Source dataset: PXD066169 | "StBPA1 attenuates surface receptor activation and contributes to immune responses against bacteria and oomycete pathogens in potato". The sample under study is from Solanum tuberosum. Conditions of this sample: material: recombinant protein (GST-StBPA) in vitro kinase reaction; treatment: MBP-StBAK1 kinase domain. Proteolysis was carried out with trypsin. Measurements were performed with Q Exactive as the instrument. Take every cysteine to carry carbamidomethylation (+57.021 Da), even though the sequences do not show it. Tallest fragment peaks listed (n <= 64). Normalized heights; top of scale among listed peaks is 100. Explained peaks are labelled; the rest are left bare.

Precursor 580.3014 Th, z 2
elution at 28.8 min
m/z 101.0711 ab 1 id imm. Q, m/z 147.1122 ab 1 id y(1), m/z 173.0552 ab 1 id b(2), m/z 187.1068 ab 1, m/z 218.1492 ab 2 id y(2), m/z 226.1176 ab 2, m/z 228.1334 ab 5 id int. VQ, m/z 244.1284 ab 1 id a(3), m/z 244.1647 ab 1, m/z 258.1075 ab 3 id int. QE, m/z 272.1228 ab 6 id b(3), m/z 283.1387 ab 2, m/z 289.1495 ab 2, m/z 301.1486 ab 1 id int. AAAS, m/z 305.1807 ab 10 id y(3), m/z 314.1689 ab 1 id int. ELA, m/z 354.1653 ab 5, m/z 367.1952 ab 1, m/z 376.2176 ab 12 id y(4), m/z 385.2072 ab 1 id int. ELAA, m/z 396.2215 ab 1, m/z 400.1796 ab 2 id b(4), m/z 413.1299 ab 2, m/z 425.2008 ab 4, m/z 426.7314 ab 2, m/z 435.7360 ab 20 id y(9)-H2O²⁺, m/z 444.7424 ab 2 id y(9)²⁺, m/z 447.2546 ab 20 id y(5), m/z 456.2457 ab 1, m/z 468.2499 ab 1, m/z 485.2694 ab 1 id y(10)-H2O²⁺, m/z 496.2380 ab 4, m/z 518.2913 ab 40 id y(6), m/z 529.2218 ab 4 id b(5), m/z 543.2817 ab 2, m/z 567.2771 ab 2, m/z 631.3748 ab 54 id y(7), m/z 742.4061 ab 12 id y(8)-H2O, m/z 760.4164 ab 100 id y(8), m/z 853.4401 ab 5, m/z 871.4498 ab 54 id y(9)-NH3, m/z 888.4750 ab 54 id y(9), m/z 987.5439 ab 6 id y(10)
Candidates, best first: {"GDVQELAAASAK": 0.99}
Formula: C48H82N14O19
Calculated monoisotopic mass: 1158.5881 Da
Precursor error: +0.2 ppm
Intensity explained: 91%
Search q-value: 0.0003
Measured neutral mass: 1158.588 Da
Order taken from the database: G1-D2